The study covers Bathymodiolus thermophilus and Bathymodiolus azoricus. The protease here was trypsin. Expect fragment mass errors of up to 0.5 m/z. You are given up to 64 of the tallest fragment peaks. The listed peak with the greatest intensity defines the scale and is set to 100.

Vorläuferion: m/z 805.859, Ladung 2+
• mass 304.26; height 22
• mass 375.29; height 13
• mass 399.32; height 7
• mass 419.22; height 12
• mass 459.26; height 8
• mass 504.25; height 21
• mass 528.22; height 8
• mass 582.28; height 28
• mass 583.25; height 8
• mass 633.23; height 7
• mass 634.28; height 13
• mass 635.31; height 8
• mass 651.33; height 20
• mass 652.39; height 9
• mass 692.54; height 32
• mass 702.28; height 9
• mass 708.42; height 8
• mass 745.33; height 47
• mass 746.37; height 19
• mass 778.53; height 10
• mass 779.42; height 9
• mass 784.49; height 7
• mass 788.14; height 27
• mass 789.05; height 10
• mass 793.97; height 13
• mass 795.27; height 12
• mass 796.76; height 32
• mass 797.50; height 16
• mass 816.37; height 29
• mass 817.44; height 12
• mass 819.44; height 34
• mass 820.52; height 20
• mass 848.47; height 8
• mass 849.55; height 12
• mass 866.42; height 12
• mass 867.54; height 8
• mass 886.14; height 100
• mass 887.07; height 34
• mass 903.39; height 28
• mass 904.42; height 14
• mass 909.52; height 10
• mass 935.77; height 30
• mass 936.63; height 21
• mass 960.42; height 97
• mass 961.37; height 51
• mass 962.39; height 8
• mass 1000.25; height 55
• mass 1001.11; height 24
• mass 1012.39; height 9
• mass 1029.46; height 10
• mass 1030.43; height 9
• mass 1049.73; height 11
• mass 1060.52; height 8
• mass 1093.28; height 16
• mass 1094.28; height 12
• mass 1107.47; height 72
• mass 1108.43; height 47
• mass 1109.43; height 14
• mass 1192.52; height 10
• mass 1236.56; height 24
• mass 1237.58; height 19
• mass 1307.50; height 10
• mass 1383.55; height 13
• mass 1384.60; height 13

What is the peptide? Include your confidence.
#1 LNFEFGSAYYDER | 0.99

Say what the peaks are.
304.26 (y2) | 375.29 (b3) | 419.22 (y3) | 504.25 (b4) | 582.28 (y4) | 583.25 (y4 isotope) | 633.23 (b5-H2O) | 634.28 (b5-NH3) | 651.33 (b5) | 652.39 (b5 isotope) | 692.54 (y11++) | 708.42 (b6) | 745.33 (y5) | 746.37 (y5 isotope) | 795.27 (b7) | 796.76 (parent-H2O++) | 816.37 (y6) | 817.44 (y6 isotope) | 848.47 (b8-H2O) | 866.42 (b8) | 867.54 (b8 isotope) | 903.39 (y7) | 904.42 (y7 isotope) | 960.42 (y8) | 961.37 (y8 isotope) | 1012.39 (b9-NH3) | 1029.46 (b9) | 1030.43 (b9 isotope) | 1107.47 (y9) | 1108.43 (y9 isotope) | 1192.52 (b10) | 1236.56 (y10) | 1237.58 (y10 isotope) | 1307.50 (b11) | 1383.55 (y11) | 1384.60 (y11 isotope)

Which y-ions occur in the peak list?
y2, y3, y4, y5, y6, y7, y8, y9, y10 and y11.